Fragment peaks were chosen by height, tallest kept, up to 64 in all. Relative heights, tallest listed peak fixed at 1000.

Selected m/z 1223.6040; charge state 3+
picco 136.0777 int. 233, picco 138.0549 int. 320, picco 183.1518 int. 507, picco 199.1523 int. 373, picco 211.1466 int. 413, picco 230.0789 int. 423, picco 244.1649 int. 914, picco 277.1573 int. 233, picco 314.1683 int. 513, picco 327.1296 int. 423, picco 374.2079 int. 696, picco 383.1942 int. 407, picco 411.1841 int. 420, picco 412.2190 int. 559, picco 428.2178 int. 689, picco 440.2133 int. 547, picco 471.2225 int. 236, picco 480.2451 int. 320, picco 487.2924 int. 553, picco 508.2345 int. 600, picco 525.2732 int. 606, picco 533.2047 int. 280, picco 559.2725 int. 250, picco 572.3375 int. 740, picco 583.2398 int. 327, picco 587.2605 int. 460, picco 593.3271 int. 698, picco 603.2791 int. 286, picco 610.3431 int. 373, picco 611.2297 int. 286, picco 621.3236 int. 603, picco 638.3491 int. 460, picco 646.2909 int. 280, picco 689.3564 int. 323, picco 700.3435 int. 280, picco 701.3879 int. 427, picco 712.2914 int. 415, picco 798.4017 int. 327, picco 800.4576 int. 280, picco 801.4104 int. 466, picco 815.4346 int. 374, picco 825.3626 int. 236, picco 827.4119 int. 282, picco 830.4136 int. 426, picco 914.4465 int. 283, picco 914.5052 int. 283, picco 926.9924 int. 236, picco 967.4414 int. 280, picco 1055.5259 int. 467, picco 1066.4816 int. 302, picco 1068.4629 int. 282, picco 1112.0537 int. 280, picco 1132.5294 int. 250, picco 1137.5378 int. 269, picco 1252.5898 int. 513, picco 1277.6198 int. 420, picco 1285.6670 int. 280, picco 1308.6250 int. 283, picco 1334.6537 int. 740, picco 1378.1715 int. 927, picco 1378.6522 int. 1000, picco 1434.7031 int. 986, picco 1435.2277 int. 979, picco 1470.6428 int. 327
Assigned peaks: 136.0777 [immonium Y]; 244.1649 [y2]; 314.1683 [b3]; 327.1296 [internal DNP]; 374.2079 [internal PIY]; 411.1841 [b4-NH3]; 428.2178 [b4]; 440.2133 [internal DNPI]; 487.2924 [internal PIYL]; 508.2345 [b5-NH3]; 525.2732 [b5]; 572.3375 [y5]; 621.3236 [b6-NH3]; 638.3491 [b6]; 689.3564 [internal PIYLSD]; 701.3879 [y6]; 801.4104 [b7]; 830.4136 [y7]; 914.5052 [b8]; 1055.5259 [y19²⁺]; 1112.0537 [y20²⁺]; 1285.6670 [y11]; 1334.6537 [y25²⁺]; 1378.1715 [y26²⁺]; 1434.7031 [y27²⁺]
Top candidate: VVDNPIYLSDMGAALTGAESHELQDVLEETNIPK (confidence 90%)
Calculated mass: 3667.7927 Da | Precursor error: -0.7 ppm | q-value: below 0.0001 | Source protein: Lon protease homolog, mitochondrial (LONP1, A0A8D1J7Z7) | Position in protein: 324-357 | Taxon: Sus scrofa | Order taken from the database: V1-D3, D10-A14, T16-L23, Q24-L27, T30-I32, P33-K34

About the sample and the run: Sample: Sus scrofa domesticus. Sample details: material: spermatozoa. Digestion enzyme: trypsin. Spectra from TripleTOF 5600.